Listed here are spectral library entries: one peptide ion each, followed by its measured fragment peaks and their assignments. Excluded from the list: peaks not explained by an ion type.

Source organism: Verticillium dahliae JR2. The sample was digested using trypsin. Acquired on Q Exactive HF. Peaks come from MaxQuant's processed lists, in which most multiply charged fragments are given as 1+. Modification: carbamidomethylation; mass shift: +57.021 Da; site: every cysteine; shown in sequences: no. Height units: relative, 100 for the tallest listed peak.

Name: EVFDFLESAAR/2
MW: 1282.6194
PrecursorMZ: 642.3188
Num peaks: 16
102.055 7 a(1)+
120.081 99 imm(F)
175.119 23 y(1)+
201.123 100 a(2)+
211.107 8 b(2)-H2O+
229.117 33 b(2)+
235.106 9 internal FD-CO
263.103 35 internal FD
358.175 6 b(3)-H2O+
404.223 30 y(4)+
473.202 17 b(4)-H2O+
533.268 53 y(5)+
646.353 47 y(6)+
793.418 48 y(7)+
908.444 37 y(8)+
1055.509 61 y(9)+
Match probability: 0.99

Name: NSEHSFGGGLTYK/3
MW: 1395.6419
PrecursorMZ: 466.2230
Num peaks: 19
102.055 12 imm(E)
110.072 47 imm(H)
120.081 68 imm(F)
129.102 100 y(1)-H2O+
130.087 48 y(1)-NH3+
136.076 47 imm(Y)
147.113 62 y(1)+
172.070 9 internal GGG
174.087 11 a(2)+
310.177 40 y(2)+
372.166 14 internal HSF
411.223 57 y(3)+
524.313 10 y(4)+
533.766 7 y(10)++
581.325 17 y(5)+
638.346 30 y(6)+
695.375 46 y(7)+
912.443 39 y(9)-NH3+
929.462 18 y(9)+
Match probability: 0.99

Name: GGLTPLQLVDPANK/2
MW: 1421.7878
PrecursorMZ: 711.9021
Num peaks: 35
101.072 4 imm(Q)
129.102 12 y(1)-H2O+
130.087 5 y(1)-NH3+
147.113 11 y(1)+
169.098 4 internal PA
183.150 20 internal PL-CO
187.145 6 internal LT-CO
197.128 6 internal LT-H2O
211.144 13 internal PL
215.139 16 internal LT
228.135 34 b(3)+
242.150 5 internal LQ
244.130 4 y(2)-NH3+
261.157 16 y(2)+
272.161 6 internal GLT
283.140 6 internal PAN
301.188 6 a(4)+
311.173 10 b(4)-H2O+
329.182 36 b(4)+
332.194 6 y(3)+
339.203 25 internal PLQ
411.234 4 y(4)-H2O+
412.219 5 y(4)-NH3+
429.246 100 y(4)+
452.287 14 internal PLQL
544.273 18 y(5)+
551.354 5 internal PLQLV
598.339 4 y(11)++
643.343 16 y(6)+
666.383 25 internal PLQLVD
756.427 24 y(7)+
867.451 32 y(8)-NH3+
884.485 17 y(8)+
997.569 8 y(9)+
1094.621 85 y(10)+
Match probability: 0.99

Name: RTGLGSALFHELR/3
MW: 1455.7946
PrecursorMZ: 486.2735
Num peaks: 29
102.055 1 imm(E)
110.072 19 imm(H)
120.081 36 imm(F)
157.109 1 y(1)-H2O+
158.093 2 b(3)++
175.120 12 y(1)+
267.109 5 internal HE
285.134 5 internal FH
288.203 21 y(2)+
315.178 2 b(3)+
399.238 2 y(3)-H2O+
400.269 1 a(4)+
407.731 2 y(6)++
417.245 21 y(3)+
428.262 1 b(4)+
480.596 1 prec-NH3+++
520.782 1 b(10)++
537.280 2 y(4)-NH3+
554.305 100 y(4)+
572.315 18 b(6)+
615.360 20 a(7)+
643.353 45 b(7)+
701.373 52 y(5)+
728.444 11 a(8)+
756.439 27 b(8)+
814.458 8 y(6)+
875.508 5 a(9)+
885.490 2 y(7)+
903.501 11 b(9)+
Match probability: 0.99

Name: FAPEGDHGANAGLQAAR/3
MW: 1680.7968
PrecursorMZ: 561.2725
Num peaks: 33
120.081 100 imm(F)
143.118 5 internal GL-CO
158.092 3 y(1)-NH3+
171.113 2 internal GL
175.119 17 y(1)+
191.118 50 a(2)+
199.108 10 internal PE-CO
219.113 19 b(2)+
227.102 8 internal PE
246.156 7 y(2)+
310.112 2 internal GDH
317.193 16 y(3)+
399.150 10 internal PEGD
428.226 5 y(4)-NH3+
445.251 34 y(4)+
536.209 9 internal PEGDH
558.336 12 y(5)+
593.227 2 internal PEGDHG
615.359 31 y(6)+
674.820 5 y(14)-H2O++
683.822 4 y(14)++
686.388 13 y(7)+
723.350 3 y(15)-H2O++
767.865 2 y(16)++
783.407 2 y(8)-NH3+
800.436 19 y(8)+
871.472 8 y(9)+
911.458 2 y(10)-NH3+
928.496 27 y(10)+
1065.551 11 y(11)+
1237.603 9 y(13)+
1349.622 4 y(14)-NH3+
1463.701 46 y(15)+
Match probability: 0.99